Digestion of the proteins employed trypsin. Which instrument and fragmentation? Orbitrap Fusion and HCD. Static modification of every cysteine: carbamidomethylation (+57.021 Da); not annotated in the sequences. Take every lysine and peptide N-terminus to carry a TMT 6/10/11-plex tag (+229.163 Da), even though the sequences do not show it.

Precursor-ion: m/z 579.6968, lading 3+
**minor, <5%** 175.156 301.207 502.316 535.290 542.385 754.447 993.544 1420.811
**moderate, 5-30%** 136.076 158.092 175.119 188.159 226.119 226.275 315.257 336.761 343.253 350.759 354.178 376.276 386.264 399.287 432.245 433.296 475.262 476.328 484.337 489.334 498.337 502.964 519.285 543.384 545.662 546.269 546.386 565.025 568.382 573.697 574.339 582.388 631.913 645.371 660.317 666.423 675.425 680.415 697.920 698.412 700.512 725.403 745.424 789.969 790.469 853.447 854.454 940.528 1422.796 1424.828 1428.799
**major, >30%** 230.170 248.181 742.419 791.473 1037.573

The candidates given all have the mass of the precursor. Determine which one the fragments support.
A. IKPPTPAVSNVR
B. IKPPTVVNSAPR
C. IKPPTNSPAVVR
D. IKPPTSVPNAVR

Which one? A, IKPPTPAVSNVR. Ion matches (b and y): 17 for A, 11 for B, 11 for C and 11 for D.

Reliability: near certain, 99%
Matched peaks: y1-17 158.092, y1 175.119, whole tag 230.170, a1 315.257, b1 343.253, b2^2+ 350.759, b3^2+ 399.287, y4 475.262, b5-18^2+ 489.334, b5^2+ 498.337, y10^2+ 519.285, precursor-18^3+ 573.697, y5 574.339, b7^2+ 582.388, b8^2+ 631.913, y6 645.371, b9-18^2+ 666.423, b9^2+ 675.425, y11^2+ 697.920, b2 700.512, y7-17 725.403, y7 742.419, y9 940.528, y10 1037.573